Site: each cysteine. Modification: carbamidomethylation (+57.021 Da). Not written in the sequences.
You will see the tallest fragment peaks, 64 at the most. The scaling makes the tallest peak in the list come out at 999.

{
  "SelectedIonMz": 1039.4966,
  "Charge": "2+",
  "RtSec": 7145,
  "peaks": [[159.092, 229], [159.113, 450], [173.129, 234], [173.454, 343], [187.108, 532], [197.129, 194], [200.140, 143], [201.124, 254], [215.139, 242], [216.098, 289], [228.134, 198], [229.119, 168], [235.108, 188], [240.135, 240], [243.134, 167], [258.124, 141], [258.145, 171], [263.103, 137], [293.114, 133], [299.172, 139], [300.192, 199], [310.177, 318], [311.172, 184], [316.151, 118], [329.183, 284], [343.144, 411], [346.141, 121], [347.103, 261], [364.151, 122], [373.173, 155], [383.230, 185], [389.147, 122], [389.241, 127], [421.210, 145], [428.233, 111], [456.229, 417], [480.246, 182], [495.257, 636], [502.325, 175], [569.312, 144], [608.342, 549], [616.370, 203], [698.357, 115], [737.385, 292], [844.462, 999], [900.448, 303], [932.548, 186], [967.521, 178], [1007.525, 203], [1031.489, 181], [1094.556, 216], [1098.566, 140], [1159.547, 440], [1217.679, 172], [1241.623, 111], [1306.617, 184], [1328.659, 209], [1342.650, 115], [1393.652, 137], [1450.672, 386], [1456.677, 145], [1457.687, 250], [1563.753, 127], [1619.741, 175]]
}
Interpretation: GSIDFTESFSYPMNLLEK (prob. 99%)
PTMs: none
Formula: C94H140N20O31S
Theoretical neutral mass: 2076.9714 Da
Matched intensity: 28%
Cleavages seen: 10 of 17
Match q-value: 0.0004
Protein match: Stage II sporulation protein E (rsbU, D5RCK9)
Protein positions: 166-183
Species: Fusobacterium nucleatum
Precursor neutral mass: 2076.979 Da
Assignments:
240.135: b3-H2O
258.145: b3
316.151: int(SID)
343.144: int(PMN)
346.141: int(DFT-H2O)
364.151: int(DFT)
373.173: b4
389.241: y3
456.229: int(PMNL)
502.325: y4
569.312: int(PMNLL)
616.370: y5
698.357: int(PMNLLE)
844.462: y7
1007.525: y8
1094.556: y9
1241.623: y10
1328.659: y11
Probably co-isolated: SVLTNLGSFGAMYELGQYK (2+), giving b2 187.108, b3 300.192, y2 310.177, y4 495.257, y5 608.342, y6 737.385, y7 900.448, y8 1031.489, y10 1159.547, y11 1306.617, y12 1393.652, y13 1450.672, y14 1563.753

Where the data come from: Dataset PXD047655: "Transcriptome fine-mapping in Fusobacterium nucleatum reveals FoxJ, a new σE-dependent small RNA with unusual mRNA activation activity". Derived from Fusobacterium nucleatum subsp. nucleatum ATCC 23726. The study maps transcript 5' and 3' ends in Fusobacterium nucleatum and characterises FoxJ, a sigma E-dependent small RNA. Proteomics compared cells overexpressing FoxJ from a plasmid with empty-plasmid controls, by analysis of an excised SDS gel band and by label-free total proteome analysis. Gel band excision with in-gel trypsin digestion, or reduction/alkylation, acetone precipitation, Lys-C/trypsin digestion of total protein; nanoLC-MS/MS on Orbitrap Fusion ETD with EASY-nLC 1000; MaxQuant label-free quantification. Recorded for this sample: strain: ATCC 23726; material: cells; genome: NZ_CP028109.1. The sample was digested using trypsin. Setup: Orbitrap Fusion, HCD.